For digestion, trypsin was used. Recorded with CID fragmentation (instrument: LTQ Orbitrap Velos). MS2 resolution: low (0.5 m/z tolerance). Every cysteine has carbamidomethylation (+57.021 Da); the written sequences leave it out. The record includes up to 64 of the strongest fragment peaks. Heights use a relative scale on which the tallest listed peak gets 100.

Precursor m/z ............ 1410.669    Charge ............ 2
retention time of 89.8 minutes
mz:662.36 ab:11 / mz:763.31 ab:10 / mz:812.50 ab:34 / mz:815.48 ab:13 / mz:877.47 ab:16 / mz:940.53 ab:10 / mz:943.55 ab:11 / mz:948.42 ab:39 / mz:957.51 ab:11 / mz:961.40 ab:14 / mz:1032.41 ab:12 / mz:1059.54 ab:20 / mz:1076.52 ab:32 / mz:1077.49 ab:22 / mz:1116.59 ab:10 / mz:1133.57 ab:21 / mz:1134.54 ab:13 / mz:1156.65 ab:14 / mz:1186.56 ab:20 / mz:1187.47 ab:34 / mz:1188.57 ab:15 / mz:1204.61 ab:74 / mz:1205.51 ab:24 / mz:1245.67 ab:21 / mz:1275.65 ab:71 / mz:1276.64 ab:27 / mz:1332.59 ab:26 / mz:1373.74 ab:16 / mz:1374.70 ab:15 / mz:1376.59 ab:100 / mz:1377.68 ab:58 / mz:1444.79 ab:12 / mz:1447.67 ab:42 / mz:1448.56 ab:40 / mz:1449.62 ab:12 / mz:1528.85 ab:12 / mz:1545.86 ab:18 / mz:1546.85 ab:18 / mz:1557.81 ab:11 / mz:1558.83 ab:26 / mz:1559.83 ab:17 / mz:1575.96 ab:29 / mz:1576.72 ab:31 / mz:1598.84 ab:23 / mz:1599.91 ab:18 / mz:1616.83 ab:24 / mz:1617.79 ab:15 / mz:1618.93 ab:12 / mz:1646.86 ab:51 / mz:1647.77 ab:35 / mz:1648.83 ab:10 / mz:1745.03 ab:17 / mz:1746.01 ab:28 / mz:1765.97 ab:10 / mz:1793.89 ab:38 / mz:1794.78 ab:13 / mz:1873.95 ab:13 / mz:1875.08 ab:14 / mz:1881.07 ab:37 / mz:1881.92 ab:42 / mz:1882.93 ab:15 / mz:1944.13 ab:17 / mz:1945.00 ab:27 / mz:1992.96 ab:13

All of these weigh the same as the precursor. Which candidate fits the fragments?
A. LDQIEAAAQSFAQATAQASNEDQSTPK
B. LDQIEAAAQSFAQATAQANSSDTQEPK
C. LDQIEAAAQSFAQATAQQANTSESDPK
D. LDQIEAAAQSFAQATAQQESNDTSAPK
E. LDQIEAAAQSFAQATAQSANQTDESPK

C. b and y ions with a match: 17 for A, 17 for B, 22 for C, 18 for D and 17 for E.

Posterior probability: 99%
Annotated peaks:
662.36,y6
763.31,y7
812.50,b8
877.47,y8
940.53,b9
948.42,y9
1059.54,y10-NH3
1076.52,y10
1077.49,y10 13C
1156.65,b11-H2O
1186.56,y11-H2O
1204.61,y11
1205.51,y11 13C
1245.67,b12
1275.65,y12
1276.64,y12 13C
1373.74,b13
1374.70,b13 13C
1376.59,y13
1377.68,y13 13C
1444.79,b14
1447.67,y14
1448.56,y14 13C
1528.85,b15-NH3
1545.86,b15
1546.85,b15 13C
1557.81,y15-H2O
1598.84,b16-H2O
1599.91,b16-H2O 13C
1616.83,b16
1617.79,b16 13C
1646.86,y16
1647.77,y16 13C
1745.03,b17
1793.89,y17
1794.78,y17 13C
1881.07,y18
1881.92,y18 13C
1944.13,b19